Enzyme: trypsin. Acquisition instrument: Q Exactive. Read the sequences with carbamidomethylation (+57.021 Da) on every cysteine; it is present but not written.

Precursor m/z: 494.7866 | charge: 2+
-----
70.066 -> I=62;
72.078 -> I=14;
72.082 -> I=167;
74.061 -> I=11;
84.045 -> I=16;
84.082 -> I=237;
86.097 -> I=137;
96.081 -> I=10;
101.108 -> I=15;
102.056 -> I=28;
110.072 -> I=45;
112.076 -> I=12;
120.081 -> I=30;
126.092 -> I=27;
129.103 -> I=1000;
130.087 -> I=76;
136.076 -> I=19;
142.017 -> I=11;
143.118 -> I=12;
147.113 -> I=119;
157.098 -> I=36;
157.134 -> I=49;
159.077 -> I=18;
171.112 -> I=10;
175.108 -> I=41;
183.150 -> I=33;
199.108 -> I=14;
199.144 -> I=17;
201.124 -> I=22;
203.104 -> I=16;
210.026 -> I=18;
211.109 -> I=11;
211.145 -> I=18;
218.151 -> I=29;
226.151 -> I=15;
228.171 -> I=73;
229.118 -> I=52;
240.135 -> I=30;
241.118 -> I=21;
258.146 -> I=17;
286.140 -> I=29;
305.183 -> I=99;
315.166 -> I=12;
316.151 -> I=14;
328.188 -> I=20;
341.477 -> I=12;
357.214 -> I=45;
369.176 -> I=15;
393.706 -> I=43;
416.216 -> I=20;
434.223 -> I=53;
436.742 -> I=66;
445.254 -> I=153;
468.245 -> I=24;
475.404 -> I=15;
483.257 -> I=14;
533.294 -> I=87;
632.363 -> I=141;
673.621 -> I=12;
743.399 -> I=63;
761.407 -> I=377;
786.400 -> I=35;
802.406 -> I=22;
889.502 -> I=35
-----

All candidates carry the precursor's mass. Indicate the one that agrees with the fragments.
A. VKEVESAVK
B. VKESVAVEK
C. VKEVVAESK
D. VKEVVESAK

Answer: D
The counts of b and y ions that match are 9 for A, 7 for B, 9 for C and 11 for D.

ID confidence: 0.99
Labelled peaks: 147.113 = y1, 218.151 = y2, 305.183 = y3, 434.223 = y4, 533.294 = y5, 632.363 = y6, 761.407 = y7, 889.502 = y8, 445.254 = y8++, 228.171 = b2, 357.214 = b3, 129.103 = y1-H2O, 130.087 = y1-NH3, 201.124 = y2-NH3, 416.216 = y4-H2O, 258.146 = y5-H2O++, 743.399 = y7-H2O, 436.742 = y8-NH3++, 211.145 = b2-NH3, 159.077 = SA internal, 199.144 = VV internal, 211.109 = EV-H2O internal, 229.118 = EV internal, 316.151 = VES internal, 328.188 = EVV internal, 72.082 = immonium V, 84.045 = immonium E-H2O, 84.082 = immonium K-NH3, 101.108 = immonium K, 102.056 = immonium E